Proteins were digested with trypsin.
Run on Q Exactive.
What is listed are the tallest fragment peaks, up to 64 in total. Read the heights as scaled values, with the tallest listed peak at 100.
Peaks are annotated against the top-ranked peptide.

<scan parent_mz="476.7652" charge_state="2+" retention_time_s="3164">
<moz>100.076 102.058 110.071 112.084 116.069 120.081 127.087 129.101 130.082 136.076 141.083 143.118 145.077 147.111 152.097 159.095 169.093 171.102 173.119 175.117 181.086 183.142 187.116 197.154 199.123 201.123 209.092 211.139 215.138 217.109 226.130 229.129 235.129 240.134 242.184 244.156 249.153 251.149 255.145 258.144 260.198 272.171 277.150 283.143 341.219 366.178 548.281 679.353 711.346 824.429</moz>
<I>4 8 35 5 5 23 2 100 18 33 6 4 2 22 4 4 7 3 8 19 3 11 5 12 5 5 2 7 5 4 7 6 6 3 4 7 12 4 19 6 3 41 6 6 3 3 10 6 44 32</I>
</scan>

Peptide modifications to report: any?
No, none.

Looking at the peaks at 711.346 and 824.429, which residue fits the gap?
A gap of 113.083 fits leucine or isoleucine (L/I), residue mass 113.084.

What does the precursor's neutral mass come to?
Taking the proton mass 1.00728 off the m/z and then multiplying by 2 gives 951.516 Da.

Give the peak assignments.
120.081 is Imm-F; 136.076 is Imm-Y; 175.117 is y1; 242.184 is b2; 255.145 is y2-NH3; 272.171 is y2; 548.281 is y4; 711.346 is y5; 824.429 is y6

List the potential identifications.
KLYFEPR, probable

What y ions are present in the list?
y1, y2, y4, y5 and y6.